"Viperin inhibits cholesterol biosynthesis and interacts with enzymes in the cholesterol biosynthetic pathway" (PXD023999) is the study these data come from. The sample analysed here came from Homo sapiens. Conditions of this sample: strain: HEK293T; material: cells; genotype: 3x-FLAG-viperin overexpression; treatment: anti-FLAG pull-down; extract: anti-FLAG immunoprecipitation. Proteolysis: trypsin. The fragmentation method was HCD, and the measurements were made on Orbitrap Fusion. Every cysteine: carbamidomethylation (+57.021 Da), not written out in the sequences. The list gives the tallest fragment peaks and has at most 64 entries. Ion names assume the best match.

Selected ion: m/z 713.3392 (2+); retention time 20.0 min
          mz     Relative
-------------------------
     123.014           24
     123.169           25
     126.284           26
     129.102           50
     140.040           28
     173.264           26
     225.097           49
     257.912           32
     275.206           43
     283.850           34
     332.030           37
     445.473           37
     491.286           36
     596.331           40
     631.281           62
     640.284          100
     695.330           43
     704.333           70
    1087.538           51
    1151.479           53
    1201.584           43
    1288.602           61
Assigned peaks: y(2) +KK 275.206, y(4) +SE 491.286, y(9) 1087.538, y(10) +N 1201.584, y(11) +S 1288.602, b(2) +HS 225.097, b(10) 1151.479, b(11)^2 +K 640.284, y(1)-H2O 129.102, b(11)-H2O^2 631.281, parent-H2O^2 704.333
Suggested sequence: HSNSEHKDSEKK
Confidence: 99%
Mods: none | Chemical formula: C57H92N20O23 | Calculated mass: 1424.6644 Da | Intensity explained: 64% | Bonds covered: 6 of 11 | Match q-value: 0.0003 | Protein: DNA topoisomerase 1 (TOP1, P11387) | Position in protein: 49-60 | Organism: Homo sapiens | Observed mass: 1424.664 Da